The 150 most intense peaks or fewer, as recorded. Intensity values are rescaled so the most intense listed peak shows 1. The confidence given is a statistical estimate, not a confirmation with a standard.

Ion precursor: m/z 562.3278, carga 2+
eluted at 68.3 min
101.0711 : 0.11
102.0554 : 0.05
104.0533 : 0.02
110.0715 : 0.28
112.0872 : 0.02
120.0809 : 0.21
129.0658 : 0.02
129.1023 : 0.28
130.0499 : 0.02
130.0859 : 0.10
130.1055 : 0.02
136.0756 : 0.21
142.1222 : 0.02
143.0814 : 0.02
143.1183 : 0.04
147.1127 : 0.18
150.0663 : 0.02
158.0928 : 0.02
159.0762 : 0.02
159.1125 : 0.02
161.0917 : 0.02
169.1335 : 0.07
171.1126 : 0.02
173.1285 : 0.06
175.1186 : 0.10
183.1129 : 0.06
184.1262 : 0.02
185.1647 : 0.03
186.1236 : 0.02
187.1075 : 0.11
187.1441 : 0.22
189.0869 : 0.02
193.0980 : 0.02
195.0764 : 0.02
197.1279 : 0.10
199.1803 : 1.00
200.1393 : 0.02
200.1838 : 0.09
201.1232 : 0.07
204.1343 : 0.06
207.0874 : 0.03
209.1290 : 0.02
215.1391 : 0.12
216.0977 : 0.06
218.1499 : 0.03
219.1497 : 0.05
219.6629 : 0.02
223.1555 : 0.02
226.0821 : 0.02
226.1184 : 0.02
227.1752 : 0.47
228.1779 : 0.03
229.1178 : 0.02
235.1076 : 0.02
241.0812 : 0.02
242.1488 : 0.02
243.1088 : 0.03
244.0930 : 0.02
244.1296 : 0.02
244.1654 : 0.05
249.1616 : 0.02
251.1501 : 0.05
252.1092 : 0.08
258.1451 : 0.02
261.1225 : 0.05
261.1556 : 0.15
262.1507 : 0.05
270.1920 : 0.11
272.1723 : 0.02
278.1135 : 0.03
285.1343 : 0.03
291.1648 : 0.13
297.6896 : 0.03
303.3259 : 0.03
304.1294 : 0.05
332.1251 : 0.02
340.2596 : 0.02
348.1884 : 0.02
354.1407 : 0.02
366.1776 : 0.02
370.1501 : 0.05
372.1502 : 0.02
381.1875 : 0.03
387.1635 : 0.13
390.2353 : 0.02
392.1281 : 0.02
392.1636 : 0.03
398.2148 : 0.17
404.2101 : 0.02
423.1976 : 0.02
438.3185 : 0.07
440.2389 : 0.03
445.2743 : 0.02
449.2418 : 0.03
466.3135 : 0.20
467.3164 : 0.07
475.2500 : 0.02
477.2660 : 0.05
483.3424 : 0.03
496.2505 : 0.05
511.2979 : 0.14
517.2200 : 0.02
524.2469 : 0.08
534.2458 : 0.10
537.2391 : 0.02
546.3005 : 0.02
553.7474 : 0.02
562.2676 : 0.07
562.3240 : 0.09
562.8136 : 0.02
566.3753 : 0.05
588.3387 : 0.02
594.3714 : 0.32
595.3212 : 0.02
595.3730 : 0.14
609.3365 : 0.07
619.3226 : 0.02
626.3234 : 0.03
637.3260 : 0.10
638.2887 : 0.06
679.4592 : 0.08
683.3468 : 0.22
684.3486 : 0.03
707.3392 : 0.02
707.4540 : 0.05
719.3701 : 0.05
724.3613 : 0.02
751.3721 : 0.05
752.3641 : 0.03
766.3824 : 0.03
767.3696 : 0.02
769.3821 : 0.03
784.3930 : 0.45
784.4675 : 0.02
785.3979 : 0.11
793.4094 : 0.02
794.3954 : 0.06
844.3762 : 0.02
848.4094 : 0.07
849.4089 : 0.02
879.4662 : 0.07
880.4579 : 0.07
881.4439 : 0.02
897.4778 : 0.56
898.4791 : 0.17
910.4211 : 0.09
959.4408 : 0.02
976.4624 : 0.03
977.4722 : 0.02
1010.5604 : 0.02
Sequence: LILTGDLHNK
Estimated confidence: confident
Elemental formula: C50H86N14O15
Monoisotopic mass: 1122.6397 Da
Mass error: +1.2 ppm
Backbone bonds with an ion: 9 of 9
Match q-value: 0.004
Observed mass: 1122.641 Da
Peak annotations: imm. H 110.07 | y1-H2O 129.10 | y1-NH3 130.09 | y1-H2O iso1 130.11 | y1 147.11 | internal TG 159.08 | internal LT-CO 187.14 | internal LT-H2O 197.13 | a2 199.18 | a2 iso1 200.18 | internal DL-CO 201.12 | internal LT 215.14 | internal LH-CO 223.16 | b2 227.18 | b2 iso1 228.18 | internal DL 229.12 | y2-NH3 244.13 | internal LH 251.15 | internal HN 252.11 | y2 261.16 | b3 340.26 | internal DLH 366.18 | y3-NH3 381.19 | y3 398.21 | internal GDLH 423.20 | y8-H2O^2 440.24 | y8^2 449.24 | y4 511.30 | p^2 562.32 | y5 626.32 | y6 683.35 | y6 iso1 684.35 | y7-H2O 766.38 | y7-NH3 767.37 | y7 784.39 | y7 iso1 785.40 | y8-H2O 879.47 | y8-NH3 880.46 | y8 897.48 | y8 iso1 898.48 | y9 1010.56

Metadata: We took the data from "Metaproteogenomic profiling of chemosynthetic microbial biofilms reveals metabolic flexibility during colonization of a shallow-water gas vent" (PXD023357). Recorded for this sample: organism: microbial mat metagenome (Epsilon- and Gammaproteobacteria); material: filamentous microbial biofilm; setting: shallow-water marine gas vent, about 3 m depth; extract: total protein, Laemmli buffer and urea, in-gel trypsin digest; method: label-free nanoLC-MS/MS, C18, Q Exactive HF, data-dependent acquisition. The digestion used trypsin.